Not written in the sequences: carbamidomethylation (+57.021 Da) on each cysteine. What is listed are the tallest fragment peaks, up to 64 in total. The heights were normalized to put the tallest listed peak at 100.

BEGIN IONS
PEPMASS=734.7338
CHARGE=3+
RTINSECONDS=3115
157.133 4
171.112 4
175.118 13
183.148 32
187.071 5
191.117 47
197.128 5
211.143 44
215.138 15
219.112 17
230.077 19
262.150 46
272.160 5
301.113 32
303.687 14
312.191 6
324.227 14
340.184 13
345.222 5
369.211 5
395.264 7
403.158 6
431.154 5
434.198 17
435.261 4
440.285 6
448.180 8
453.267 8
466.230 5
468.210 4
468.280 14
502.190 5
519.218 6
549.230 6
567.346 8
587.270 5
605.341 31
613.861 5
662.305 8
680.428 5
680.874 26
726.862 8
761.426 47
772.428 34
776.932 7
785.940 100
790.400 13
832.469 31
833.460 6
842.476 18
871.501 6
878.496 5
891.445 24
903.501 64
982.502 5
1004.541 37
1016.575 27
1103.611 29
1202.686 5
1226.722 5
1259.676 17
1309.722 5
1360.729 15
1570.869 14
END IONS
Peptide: AFNDALPLTGVVLTKLDGDSR (prob. 0.99)
Formula: C97H160N26O32
Error: +4.7 ppm
Intensity explained: 66%
Cleavages seen: 16 of 20
From protein: Signal recognition particle protein (ffh, A0AAU8UB45)
Protein positions: 239-259
Neutral mass: 2201.180 Da
Matched peaks:
  785.940 y15^2
  191.117 a2
  262.150 y2
  211.143 internal LP
  1004.541 y9
  183.148 internal LP-CO
  301.113 internal NDA
  1103.611 y10
  680.874 y13^2
  891.445 y8
  230.077 internal ND
  842.476 y16^2
  434.198 y4
  219.112 b2
  1259.676 y12
  215.138 internal LT
  1360.729 y13
  468.280 internal PLTGV
  1570.869 y15
  324.227 internal LPL
  790.400 y7
  175.118 y1
  662.305 y6
  567.346 internal PLTGVV
  448.180 b4
  395.264 internal ALPL
  776.932 y15-H2O^2
  312.191 internal PLT
  519.218 b5
  549.230 y5
  431.154 b4-NH3
  197.128 internal LT-H2O
  1202.686 y11
  272.160 internal LTG
  982.502 b10-H2O
  187.071 internal DA
  502.190 b5-NH3
  369.211 internal PLTG

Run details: Species of origin: Burkholderia sp. H5.7(2011). Protease for the digest: trypsin. Instrument: Q Exactive.